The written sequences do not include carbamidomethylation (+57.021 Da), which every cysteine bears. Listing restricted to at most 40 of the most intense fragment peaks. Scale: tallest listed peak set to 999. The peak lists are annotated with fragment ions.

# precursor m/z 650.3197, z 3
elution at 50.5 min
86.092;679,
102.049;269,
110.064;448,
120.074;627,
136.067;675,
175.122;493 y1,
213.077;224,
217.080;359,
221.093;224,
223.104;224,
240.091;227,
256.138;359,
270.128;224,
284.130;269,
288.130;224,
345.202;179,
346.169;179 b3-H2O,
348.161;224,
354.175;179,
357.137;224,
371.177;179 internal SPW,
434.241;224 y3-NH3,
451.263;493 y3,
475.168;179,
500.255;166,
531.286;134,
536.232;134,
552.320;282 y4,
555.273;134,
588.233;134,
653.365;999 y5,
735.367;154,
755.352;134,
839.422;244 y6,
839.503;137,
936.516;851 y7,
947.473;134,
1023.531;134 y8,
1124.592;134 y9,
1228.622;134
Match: LSYASESSTSPWTTYLR 99%
Monoisotopic mass: 1947.9214 Da
Precursor mass error: +8.1 ppm
Matched intensity: 36%
Measured neutral mass: 1947.937 Da
Stretches of unproven order: L1-S8, Y15-L16

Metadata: For digestion, trypsin was used.